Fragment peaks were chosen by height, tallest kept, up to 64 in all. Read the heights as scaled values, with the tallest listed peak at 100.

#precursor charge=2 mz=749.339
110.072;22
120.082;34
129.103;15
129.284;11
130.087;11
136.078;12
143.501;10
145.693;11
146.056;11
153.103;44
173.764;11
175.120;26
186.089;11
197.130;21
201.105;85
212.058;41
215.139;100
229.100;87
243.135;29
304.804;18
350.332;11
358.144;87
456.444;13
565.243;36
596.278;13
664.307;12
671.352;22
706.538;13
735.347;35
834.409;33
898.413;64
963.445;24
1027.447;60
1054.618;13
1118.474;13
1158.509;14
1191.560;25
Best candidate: ELPMEYAVEM(+15.99)NR (0.99)
Elemental formula: C63H100N16O22S2
Calculated mass: 1496.6640 Da
Explained intensity: 48%
Protein's organism: Bacillus subtilis
Stretches of unproven order: E1-L2, E9-N11
Annotated peaks: a2 at 215.139; internal PME at 358.144; y7 at 898.413; y8 at 1027.447; y4 at 565.243; y6 at 735.347; b2 at 243.135; y1 at 175.120; y10-CH4SO at 1191.560; y6-CH4SO at 671.352; y9 at 1158.509; immonium Y at 136.078; y5 at 664.307

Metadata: Biological source: Bacillus subtilis subsp. subtilis str. 168. Recorded for this sample: strain: 168. Proteolysis was carried out with trypsin. The instrument used was Q Exactive.